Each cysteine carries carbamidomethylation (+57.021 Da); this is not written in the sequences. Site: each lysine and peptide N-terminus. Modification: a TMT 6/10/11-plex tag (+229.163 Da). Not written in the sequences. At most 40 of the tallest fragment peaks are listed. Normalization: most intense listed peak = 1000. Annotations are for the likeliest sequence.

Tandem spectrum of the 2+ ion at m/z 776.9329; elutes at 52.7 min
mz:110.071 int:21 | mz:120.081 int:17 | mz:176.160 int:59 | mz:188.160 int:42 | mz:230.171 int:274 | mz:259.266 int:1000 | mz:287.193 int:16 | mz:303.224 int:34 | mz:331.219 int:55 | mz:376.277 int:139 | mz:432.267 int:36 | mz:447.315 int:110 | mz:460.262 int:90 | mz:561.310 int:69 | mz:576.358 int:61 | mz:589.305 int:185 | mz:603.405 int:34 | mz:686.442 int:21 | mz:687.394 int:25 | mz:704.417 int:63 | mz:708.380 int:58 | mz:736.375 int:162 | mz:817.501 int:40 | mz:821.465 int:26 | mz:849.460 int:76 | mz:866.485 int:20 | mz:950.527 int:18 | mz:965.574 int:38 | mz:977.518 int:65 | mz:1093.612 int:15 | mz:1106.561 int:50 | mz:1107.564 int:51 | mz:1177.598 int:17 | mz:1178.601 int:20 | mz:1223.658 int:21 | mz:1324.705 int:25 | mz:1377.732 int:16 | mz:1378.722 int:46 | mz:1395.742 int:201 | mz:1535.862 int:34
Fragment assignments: imm F = 120.081, tag ion = 230.171, a1+ = 303.224, b1+ = 331.219, y1+ = 376.277, a2+ = 432.267, y2+ = 447.315, b2+ = 460.262, a3+ = 561.310, y3+ = 576.358, b3+ = 589.305, y4-NH3+ = 687.394, y4+ = 704.417, a4+ = 708.380, b4+ = 736.375, y5+ = 817.501, a5+ = 821.465, b5+ = 849.460, b6+ = 977.518, y7+ = 1093.612, b7+ = 1106.561, b7+ M+1 = 1107.564, b8+ = 1177.598, b8+ M+1 = 1178.601
Potential peptides: {"TEEFLQEAK": "99%"}
Modifications: only the fixed ones | Molecular formula: C64[13C]8H115N13[15N]2O22 | Calculated monoisotopic mass: 1551.8550 Da | Precursor mass error: -2.4 ppm | Backbone bonds with an ion: 8 of 8 | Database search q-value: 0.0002 | From protein: 6-phosphogluconate dehydrogenase, NADP(+)-dependent, decarboxylating (gndA, P80859) | Residues: 39-47 | Order not fixed by the main ion series: none

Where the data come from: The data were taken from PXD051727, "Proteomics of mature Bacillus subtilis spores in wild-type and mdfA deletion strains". organism=Bacillus subtilis PY79. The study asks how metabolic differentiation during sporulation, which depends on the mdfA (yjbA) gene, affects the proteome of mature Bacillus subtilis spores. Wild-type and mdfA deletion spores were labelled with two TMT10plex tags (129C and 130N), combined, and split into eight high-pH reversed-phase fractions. Sample details: strain: PY79; material: mature spores; extract: high pH reversed-phase peptide fraction; fraction: 1. For digestion, trypsin was used. These spectra were measured on Orbitrap Fusion.